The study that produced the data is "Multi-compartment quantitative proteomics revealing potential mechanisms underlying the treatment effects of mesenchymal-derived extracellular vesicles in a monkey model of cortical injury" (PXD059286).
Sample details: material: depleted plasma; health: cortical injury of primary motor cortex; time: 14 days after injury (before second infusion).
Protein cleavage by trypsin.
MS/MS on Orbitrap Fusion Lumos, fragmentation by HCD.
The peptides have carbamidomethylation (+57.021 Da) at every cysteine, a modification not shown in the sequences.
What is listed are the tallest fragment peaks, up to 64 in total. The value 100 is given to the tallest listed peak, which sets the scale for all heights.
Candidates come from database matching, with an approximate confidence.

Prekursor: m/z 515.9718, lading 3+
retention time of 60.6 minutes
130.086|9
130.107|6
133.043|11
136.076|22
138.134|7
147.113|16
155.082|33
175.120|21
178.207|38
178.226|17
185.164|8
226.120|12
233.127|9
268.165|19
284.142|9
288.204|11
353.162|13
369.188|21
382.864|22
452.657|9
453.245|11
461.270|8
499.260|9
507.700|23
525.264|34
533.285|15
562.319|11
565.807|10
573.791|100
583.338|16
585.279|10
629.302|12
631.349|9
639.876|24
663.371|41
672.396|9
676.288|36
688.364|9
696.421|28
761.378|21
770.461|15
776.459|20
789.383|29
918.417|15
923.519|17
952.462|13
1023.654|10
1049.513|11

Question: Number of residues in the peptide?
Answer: It has 14 residues.

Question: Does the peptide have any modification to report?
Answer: None.

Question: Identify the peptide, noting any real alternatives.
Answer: GPLLNKFLTTAKDK
Confidence in the match: 0.99

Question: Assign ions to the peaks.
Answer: 130.086 is y1-NH3; 147.113 is y1; 155.082 is b2; 268.165 is b3; 461.270 is y4; 562.319 is y5; 583.338 is y10(2+); 639.876 is y11(2+); 663.371 is y6; 696.421 is y12(2+); 770.461 is b7; 776.459 is y7; 923.519 is y8

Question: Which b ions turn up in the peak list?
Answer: b2, b3 and b7.

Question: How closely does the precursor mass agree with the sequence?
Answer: +0.6 ppm, based on a calculated m/z of 515.9715.

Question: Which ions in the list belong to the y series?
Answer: y1, y4, y5, y6, y7, y8, y10, y11 and y12.

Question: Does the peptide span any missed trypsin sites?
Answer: The enzyme failed to cut after K6 and K12, giving a count of 2.